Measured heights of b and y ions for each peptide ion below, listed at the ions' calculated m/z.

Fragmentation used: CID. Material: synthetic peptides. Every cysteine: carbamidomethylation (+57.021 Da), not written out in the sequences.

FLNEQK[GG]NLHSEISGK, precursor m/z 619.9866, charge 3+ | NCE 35
261.160	12	b2
267.150	1	y5^2+
291.166	2	y3
375.203	4	b3
379.196	5	y7^2+
404.250	5	y4
435.738	2	y8^2+
492.759	9	y9^2+
504.245	4	b4
533.293	38	y5
613.828	12	y10^2+
632.304	2	b5
677.857	15	y11^2+
727.855	4	b11^2+
742.379	27	y12^2+
757.384	7	y7
784.397	1	b12^2+
799.400	100	y13^2+
827.913	5	b13^2+
856.424	9	b14^2+
870.468	2	y8
874.442	3	b6
984.511	2	y9

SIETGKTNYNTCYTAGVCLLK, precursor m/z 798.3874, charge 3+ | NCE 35
260.197	3	y2
330.166	5	b3
345.204	2	y6^2+
373.281	6	y3
416.214	2	b8^2+
431.214	5	b4
488.235	4	b5
497.746	3	b9^2+
512.778	5	y9^2+
533.312	46	y4
554.767	3	b10^2+
592.794	16	y10^2+
605.291	22	b11^2+
616.330	9	b6
632.380	19	y5
643.318	14	y11^2+
685.306	22	b12^2+
689.401	100	y6
700.339	12	y12^2+
717.378	11	b7
760.439	59	y7
766.838	49	b13^2+
781.871	27	y13^2+
817.362	20	b14^2+
831.421	8	b8
838.892	5	y14^2+
852.880	46	b15^2+
861.486	70	y8
881.391	19	b16^2+
889.416	7	y15^2+
930.925	47	b17^2+
953.464	7	y16^2+
981.974	26	y17^2+
994.484	17	b9
1010.941	8	b18^2+
1024.550	70	y9
1032.498	39	y18^2+
1067.483	26	b19^2+
1097.019	97	y19^2+
1108.527	15	b10
1124.025	67	b20^2+
1153.561	2	y20^2+
1184.580	17	y10
1209.575	9	b11
1285.628	4	y11
1369.605	3	b12
1399.671	1	y12

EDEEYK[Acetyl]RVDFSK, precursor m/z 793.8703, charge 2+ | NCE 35
234.145	2	y2
374.119	2	b3
376.208	3	y6^2+
381.213	42	y3
418.669	2	b6^2+
461.261	3	y7^2+
496.240	9	y4
503.162	4	b4
542.793	12	y8^2+
546.254	3	b8^2+
595.309	7	y5
603.767	2	b9^2+
607.314	10	y9^2+
666.225	14	b5
671.836	100	y10^2+
677.302	4	b10^2+
720.818	9	b11^2+
729.349	45	y11^2+
751.410	18	y6
836.331	2	b6
921.515	10	y7
992.432	8	b7
1084.579	12	y8
1091.500	11	b8
1206.527	68	b9
1213.621	4	y9
1342.664	1	y10
1353.596	20	b10
1440.628	22	b11
1457.691	2	y11

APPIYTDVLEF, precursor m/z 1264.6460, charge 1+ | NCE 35
542.297	5	b5
643.345	6	b6
723.356	1	y6
758.372	10	b7
857.440	53	b8
886.419	4	y7
970.524	64	b9
1096.556	7	y9
1099.567	100	b10
1193.609	5	y10

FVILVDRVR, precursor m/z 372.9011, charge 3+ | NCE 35
247.144	9	b2
322.696	2	y5^2+
379.238	3	y6^2+
435.780	100	y7^2+
485.314	4	y8^2+

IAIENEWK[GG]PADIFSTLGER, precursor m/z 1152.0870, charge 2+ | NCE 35
361.183	1	y3
427.255	1	b4
474.267	2	y4
541.298	2	b5
575.315	2	y5
662.347	5	y6
670.341	2	b6
809.415	9	y7
856.420	5	b7
922.499	11	y8
938.963	3	y15^2+
1003.484	3	y16^2+
1037.526	5	y9
1060.026	4	y17^2+
1095.545	7	y18^2+
1098.558	30	b8
1108.563	2	y10
1205.616	100	y11
1266.648	1	b10
1381.675	3	b11
1447.754	17	y12
1494.759	3	b12
1633.833	9	y13
1641.827	3	b13
1762.876	2	y14
1876.919	2	y15
1942.991	1	b16

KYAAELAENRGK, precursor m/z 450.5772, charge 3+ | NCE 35
147.113	3	y1
237.643	8	y4^2+
292.166	1	b2
302.164	4	y5^2+
337.683	10	y6^2+
338.687	3	b6^2+
360.235	3	y3
363.203	3	b3
374.205	4	b7^2+
394.225	23	y7^2+
434.240	6	b4
438.727	19	b8^2+
458.746	4	y8^2+
474.278	10	y4
494.265	9	y9^2+
495.748	3	b9^2+
529.783	42	y10^2+
563.282	13	b5
573.799	6	b10^2+
602.309	13	b11^2+
603.321	25	y5
611.315	100	y11^2+
674.358	14	y6
676.366	9	b6
747.404	3	b7
787.442	4	y7

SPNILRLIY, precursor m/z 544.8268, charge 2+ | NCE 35
182.081	16	y1
185.092	4	b2
295.165	8	y2
299.135	5	b3
341.206	6	b6^2+
397.748	31	b7^2+
408.249	1	y3
412.219	21	b4
452.784	5	y7^2+
454.290	100	b8^2+
501.311	12	y8^2+
525.303	6	b5
564.350	15	y4
677.434	58	y5
681.404	14	b6
790.519	9	y6
794.488	45	b7
904.561	10	y7
907.572	48	b8

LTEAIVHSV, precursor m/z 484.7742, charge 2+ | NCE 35
205.118	10	y2
215.139	39	b2
277.668	2	y5^2+
342.177	25	y3
344.182	6	b3
377.708	6	y7^2+
382.719	2	b7^2+
415.219	23	b4
426.235	14	b8^2+
428.232	8	y8^2+
441.246	56	y4
528.303	25	b5
554.330	34	y5
625.367	42	y6
627.371	11	b6
754.409	100	y7
764.430	17	b7
851.462	3	b8
855.457	11	y8

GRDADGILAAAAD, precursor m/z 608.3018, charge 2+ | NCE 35
205.082	5	y2
214.130	3	b2
276.119	7	y3
329.157	1	b3
347.156	6	y4
400.194	3	b4
418.193	10	y5
435.227	5	b9^2+
470.746	22	b10^2+
506.265	87	b11^2+
515.221	8	b5
531.277	14	y6
541.783	100	b12^2+
572.242	8	b6
579.791	4	y12^2+
644.361	1	y7
685.326	16	b7
701.383	3	y8
798.410	15	b8
816.410	2	y9
869.448	21	b9
940.485	30	b10
1002.474	2	y11
1011.522	18	b11

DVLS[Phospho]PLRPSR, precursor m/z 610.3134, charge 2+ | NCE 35
175.119	3	y1
215.103	2	b2
262.151	2	y2
314.698	2	y5^2+
359.204	100	y3
363.224	74	y6^2+
431.215	3	b7^2+
446.724	13	y7^2+
479.742	2	b8^2+
495.185	5	b4
503.266	9	y8^2+
515.305	29	y4
523.258	2	b9^2+
552.800	84	y9^2+
592.238	35	b5
725.442	13	y6
861.423	80	b7
892.440	4	y7
958.476	3	b8
1005.524	2	y8
1045.508	2	b9

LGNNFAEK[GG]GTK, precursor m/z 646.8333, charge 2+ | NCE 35
248.160	5	y2
285.156	5	b3
305.182	29	y3
399.199	9	b4
447.738	1	y7^2+
504.759	9	y8^2+
523.257	2	b9^2+
546.267	20	b5
547.320	44	y4
561.781	43	y9^2+
573.781	1	b10^2+
590.291	58	y10^2+
617.304	10	b6
676.362	36	y5
746.347	6	b7
747.400	100	y6
894.468	46	y7
988.485	20	b8
1008.511	19	y8
1045.506	5	b9
1122.554	3	y9
1146.554	12	b10
1179.575	2	y10

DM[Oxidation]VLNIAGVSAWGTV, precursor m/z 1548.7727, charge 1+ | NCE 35
589.265	1	b5
620.304	2	y6
702.349	6	b6
719.372	3	y7
773.386	7	b7
776.394	11	y8
830.408	8	b8
847.431	17	y9
929.476	61	b9
960.515	4	y10
1016.508	14	b10
1074.558	8	y11
1087.545	21	b11
1187.642	6	y12
1273.625	100	b12
1330.646	27	b13
1431.694	42	b14
1433.746	4	y14